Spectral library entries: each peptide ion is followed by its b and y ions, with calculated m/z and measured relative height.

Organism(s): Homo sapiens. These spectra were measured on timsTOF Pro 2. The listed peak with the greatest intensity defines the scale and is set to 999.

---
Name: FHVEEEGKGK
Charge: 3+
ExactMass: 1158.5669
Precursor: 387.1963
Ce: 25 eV
peaks:
  285.13: 999  # b2
  384.20: 883  # b3
  332.23: 571  # y3
  518.29: 493  # y5
  389.25: 476  # y4
  513.25: 391  # b4
  647.34: 350  # y6
  506.76: 204  # y9++
  507.24: 204  # b9++
  875.45: 190  # y8
  776.38: 187  # y7
  642.29: 150  # b5

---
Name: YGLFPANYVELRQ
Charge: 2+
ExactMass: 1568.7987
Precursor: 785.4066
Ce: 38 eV
peaks:
  1089.57: 999  # y9
  644.37: 440  # y5
  545.30: 228  # y4
  921.48: 223  # y7
  334.18: 188  # b3
  481.24: 188  # b4
  303.18: 183  # y2
  416.26: 173  # y3
  221.09: 124  # b2
  807.44: 109  # y6
  992.52: 59  # y8
  1236.64: 49  # y10
  1349.72: 49  # y11

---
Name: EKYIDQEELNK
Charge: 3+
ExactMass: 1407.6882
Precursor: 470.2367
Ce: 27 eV
peaks:
  374.24: 999  # y3
  503.28: 773  # y4
  534.29: 509  # b4
  261.16: 386  # y2
  640.33: 358  # y10++
  632.32: 254  # y5
  421.21: 104  # b3

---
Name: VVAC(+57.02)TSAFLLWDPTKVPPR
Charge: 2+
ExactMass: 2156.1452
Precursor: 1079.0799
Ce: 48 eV
peaks:
  468.29: 999  # y4
  618.29: 766  # b6
  369.22: 583  # y3
  836.40: 400  # b8
  794.49: 233  # y7
  1468.83: 183  # y12

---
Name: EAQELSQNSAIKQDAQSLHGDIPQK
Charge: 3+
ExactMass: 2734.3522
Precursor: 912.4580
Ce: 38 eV
peaks:
  561.80: 999  # y10++
  329.15: 801  # b3
  275.17: 682  # y2
  1204.11: 587  # y22++
  1122.59: 507  # y10
  1126.03: 468  # b21++
  900.41: 396  # b8
  918.48: 396  # y17++
  397.71: 389  # y7++
  914.94: 380  # b17++
  1295.13: 365  # b24++
  782.91: 317  # y14++
  657.36: 293  # y6
  1083.05: 270  # y20++
  1182.57: 270  # b22++
  597.32: 262  # y11++
  485.31: 222  # y4
  786.36: 198  # b7
  839.45: 198  # y15++
  458.19: 182  # b4
  1139.59: 182  # y21++
  372.22: 174  # y3
  907.50: 103  # y8
  794.42: 87  # y7
  975.51: 87  # y18++
  1193.63: 87  # y11
  994.53: 79  # y9
  1039.53: 79  # y19++

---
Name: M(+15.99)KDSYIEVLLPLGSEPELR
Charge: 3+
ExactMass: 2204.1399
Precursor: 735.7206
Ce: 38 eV
peaks:
  442.20: 999  # b7++
  499.27: 748  # y9++
  997.53: 673  # y9
  604.82: 614  # b10++
  514.30: 497  # y4
  548.27: 438  # b9++
  982.46: 438  # b8
  883.39: 385  # b7
  787.39: 369  # y7
  1110.62: 353  # y10
  641.26: 278  # b5
  391.16: 272  # b3
  288.20: 235  # y2
  1095.54: 214  # b9
  730.37: 198  # y6
  900.48: 187  # y8
  1322.77: 155  # y12
  491.73: 128  # b8++
  1208.62: 118  # b10
  643.34: 107  # y5
  754.34: 69  # b6

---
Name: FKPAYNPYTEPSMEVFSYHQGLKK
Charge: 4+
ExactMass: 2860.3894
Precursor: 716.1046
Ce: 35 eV
peaks:
  721.37: 999  # b6
  361.19: 790  # b6++
  554.30: 671  # y9++
  710.43: 663  # y6
  825.92: 559  # y14++
  603.84: 544  # y10++
  1022.50: 537  # y17++
  1071.02: 403  # y18++
  1107.59: 395  # y9
  1211.57: 343  # b10
  1466.75: 343  # y12
  668.36: 336  # y11++
  818.42: 239  # b7
  445.31: 209  # y4
  1206.66: 194  # y10
  1650.83: 179  # y14
  940.96: 171  # y16++
  275.21: 164  # y2
  777.39: 164  # y13++
  276.17: 104  # b2
  960.53: 97  # y8
  573.37: 89  # y5
  890.44: 89  # y15++
  480.77: 82  # y8++
  607.32: 82  # b5
  873.49: 82  # y7
  1128.04: 82  # y19++
  1335.71: 75  # y11

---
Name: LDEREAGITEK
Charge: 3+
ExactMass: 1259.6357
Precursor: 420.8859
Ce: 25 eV
peaks:
  574.28: 999  # y10++
  377.20: 793  # y3
  514.26: 597  # b4
  547.31: 543  # y5
  516.77: 478  # y9++
  618.35: 239  # y6
  884.45: 228  # b8
  643.30: 109  # b5
  771.36: 109  # b7

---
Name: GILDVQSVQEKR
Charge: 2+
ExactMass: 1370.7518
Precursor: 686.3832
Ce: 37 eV
peaks:
  746.42: 999  # y6
  560.32: 671  # y4
  399.22: 623  # b4
  874.47: 599  # y7
  432.26: 576  # y3
  659.38: 496  # y5
  973.54: 416  # y8
  498.29: 336  # b5
  713.38: 312  # b7
  303.21: 240  # y2
  1088.57: 208  # y9
  284.20: 192  # b3
  1069.55: 88  # b10
  1201.65: 88  # y10